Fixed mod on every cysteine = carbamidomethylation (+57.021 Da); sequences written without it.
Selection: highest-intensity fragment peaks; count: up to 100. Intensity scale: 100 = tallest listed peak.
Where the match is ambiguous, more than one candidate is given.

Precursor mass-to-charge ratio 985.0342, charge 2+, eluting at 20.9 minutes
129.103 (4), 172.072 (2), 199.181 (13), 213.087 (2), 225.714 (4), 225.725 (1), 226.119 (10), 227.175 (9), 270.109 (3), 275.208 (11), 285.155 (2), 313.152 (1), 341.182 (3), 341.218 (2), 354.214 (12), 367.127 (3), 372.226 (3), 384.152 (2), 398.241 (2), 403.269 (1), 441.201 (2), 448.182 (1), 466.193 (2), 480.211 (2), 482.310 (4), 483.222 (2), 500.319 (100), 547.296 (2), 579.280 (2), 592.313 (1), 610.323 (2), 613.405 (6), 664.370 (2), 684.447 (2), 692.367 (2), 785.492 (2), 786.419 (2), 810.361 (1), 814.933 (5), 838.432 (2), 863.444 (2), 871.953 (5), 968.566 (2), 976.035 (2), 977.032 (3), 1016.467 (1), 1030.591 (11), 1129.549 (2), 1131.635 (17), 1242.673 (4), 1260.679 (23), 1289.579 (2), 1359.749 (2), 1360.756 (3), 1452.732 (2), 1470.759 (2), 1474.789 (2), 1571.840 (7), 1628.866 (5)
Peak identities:
- y1-H2O, 129.103
- int(NG), 172.072
- a2, 199.181
- int(PD), 213.087
- int(PQ), 226.119
- b2, 227.175
- int(GPD), 270.109
- y2, 275.208
- int(LNG), 285.155
- b3, 341.218
- int(PQK), 354.214
- int(NGPD), 384.152
- b4, 398.241
- y3, 403.269
- int(PDVE), 441.201
- y4-H2O, 482.310
- y4, 500.319
- b6-H2O, 592.313
- b6, 610.323
- y5, 613.405
- y6, 684.447
- b7-NH3, 692.367
- y7, 785.492
- y15²⁺, 786.419
- y16²⁺, 814.933
- b8, 838.432
- y17-NH3²⁺, 863.444
- y17²⁺, 871.953
- precursor-H2O²⁺, 976.035
- y10, 1030.591
- y11, 1131.635
- y12-H2O, 1242.673
- y12, 1260.679
- y13, 1359.749
- y13+i, 1360.756
- b15-NH3, 1452.732
- y14, 1474.789
- y15, 1571.840
- y16, 1628.866
Possible identities:
1. LLNGPDVETGTSTAIPQKK, very strong
Modified residues: none
Calculated monoisotopic mass: 1968.0528 Da
Matched intensity: 88%
Bond coverage: 14 of 18
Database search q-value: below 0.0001
From protein: Putative divalent cation/proton antiporter TMEM165 (Tmem165, P52875)
Residues: 209-227
Organism: Mus musculus
Neutral mass: 1968.054 Da
Residues whose order the peaks leave open: G10-S12

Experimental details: Taxon: Mus musculus. Proteins were cut into peptides with trypsin. Fragmented using HCD.